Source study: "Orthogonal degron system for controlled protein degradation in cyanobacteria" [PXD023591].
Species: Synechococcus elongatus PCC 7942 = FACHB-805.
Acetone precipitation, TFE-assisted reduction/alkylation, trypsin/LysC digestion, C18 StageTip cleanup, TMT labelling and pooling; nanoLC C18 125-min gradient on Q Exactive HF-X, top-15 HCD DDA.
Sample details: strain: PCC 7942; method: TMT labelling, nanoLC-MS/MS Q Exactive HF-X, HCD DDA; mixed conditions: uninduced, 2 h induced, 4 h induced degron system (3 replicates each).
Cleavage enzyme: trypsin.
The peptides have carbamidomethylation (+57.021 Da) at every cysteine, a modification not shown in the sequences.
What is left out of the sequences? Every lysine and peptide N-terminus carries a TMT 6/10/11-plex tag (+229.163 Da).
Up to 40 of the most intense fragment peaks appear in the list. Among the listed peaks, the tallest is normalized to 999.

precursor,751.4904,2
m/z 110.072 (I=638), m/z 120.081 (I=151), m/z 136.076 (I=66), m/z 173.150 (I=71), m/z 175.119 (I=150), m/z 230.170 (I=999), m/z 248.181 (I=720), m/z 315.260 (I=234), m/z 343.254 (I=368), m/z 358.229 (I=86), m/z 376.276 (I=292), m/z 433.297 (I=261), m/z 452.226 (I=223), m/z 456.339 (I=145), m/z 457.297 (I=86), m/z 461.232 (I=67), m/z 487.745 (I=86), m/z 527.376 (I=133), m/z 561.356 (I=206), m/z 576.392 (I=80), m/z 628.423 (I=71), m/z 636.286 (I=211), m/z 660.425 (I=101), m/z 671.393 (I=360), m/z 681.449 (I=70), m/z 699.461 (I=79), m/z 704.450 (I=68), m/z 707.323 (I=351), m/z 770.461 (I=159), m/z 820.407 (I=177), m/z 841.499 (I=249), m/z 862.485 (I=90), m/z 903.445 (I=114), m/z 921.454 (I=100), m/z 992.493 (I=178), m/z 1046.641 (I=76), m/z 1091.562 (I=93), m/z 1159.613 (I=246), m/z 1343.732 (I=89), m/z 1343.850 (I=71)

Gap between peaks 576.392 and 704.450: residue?
Taking the difference yields 128.058, in agreement with glutamine (Q), residue mass 128.059.

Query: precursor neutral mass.
1500.966 Da, the result of (m/z minus 1.00728) times 2.

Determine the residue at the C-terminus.
Lysine [K].

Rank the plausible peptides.
LLATAVQSLK
Reliability: 99%

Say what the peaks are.
- y1 +K, 376.276
- y3 +SL, 576.392
- y4 +Q, 704.450
- y8, 1046.641
- b1 +L, 343.254
- b2 +L, 456.339
- b3 +A, 527.376
- b4 +T, 628.423
- b5 +A, 699.461
- b5-H2O, 681.449
- a1, 315.260
- intact tag, 230.170